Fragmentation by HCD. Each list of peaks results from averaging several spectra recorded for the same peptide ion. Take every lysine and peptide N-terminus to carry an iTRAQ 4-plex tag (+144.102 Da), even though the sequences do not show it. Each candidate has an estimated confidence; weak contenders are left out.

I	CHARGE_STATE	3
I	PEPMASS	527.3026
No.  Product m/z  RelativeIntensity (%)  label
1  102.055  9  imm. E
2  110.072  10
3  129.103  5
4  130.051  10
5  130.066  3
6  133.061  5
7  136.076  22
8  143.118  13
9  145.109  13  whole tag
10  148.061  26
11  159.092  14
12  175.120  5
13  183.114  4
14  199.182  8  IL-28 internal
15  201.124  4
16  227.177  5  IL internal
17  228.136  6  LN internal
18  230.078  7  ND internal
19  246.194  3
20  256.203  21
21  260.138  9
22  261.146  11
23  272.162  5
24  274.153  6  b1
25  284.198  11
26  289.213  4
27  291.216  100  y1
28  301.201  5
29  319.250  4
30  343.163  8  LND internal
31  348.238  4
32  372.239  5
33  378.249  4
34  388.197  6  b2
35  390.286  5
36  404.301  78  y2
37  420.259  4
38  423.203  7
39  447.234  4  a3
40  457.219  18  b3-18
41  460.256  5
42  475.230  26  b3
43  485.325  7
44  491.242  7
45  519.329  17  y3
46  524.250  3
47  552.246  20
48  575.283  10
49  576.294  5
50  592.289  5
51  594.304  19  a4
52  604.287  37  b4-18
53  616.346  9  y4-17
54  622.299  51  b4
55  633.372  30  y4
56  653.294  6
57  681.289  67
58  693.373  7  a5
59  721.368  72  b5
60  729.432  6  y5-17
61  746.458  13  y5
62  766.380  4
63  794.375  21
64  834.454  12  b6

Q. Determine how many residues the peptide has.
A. Peptide length = 11 residues.

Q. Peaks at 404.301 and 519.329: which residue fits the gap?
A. The residue mass of aspartate (D) is 115.027, which matches the gap of 115.028.

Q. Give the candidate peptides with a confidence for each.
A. ENSFVILNDIK, 99%

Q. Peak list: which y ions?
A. y1, y2, y3, y4 and y5.